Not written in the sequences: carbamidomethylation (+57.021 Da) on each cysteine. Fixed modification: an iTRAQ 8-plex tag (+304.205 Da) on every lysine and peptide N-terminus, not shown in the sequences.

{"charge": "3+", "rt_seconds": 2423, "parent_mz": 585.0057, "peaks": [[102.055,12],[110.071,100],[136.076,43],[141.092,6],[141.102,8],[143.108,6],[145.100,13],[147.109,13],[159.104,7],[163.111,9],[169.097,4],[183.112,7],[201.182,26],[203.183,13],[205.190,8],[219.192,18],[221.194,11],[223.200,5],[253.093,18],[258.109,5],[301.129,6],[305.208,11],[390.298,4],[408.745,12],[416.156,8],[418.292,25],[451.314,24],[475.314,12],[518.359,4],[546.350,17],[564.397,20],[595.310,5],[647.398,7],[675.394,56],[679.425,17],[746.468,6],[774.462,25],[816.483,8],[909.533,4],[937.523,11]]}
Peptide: IGAEVYHN(+0.98)LK
Conf.: 0.99
Mods: deamidation on N8 | Calculated mass: 1752.0031 Da | Cleavages seen: 9 of 9 | Precursor neutral mass: 1751.995 Da
Peak annotations:
110.071 imm(H)
675.394 b4
136.076 imm(Y)
418.292 b1
774.462 b5
451.314 y1
564.397 y2
253.093 internal HN(+0.98)
546.350 b3
679.425 y3
408.745 y4^2
475.314 b2
102.055 imm(E)
937.523 b6
305.208 cleaved tag
816.483 y4
416.156 internal YHN(+0.98)
647.398 a4
301.129 internal YH
746.468 a5
595.310 b8^2
258.109 internal GAE
518.359 a3
909.533 a6
390.298 a1

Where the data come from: The sample material stems from Capra hircus. Proteins were digested with trypsin. The peptides were measured on Q Exactive HF.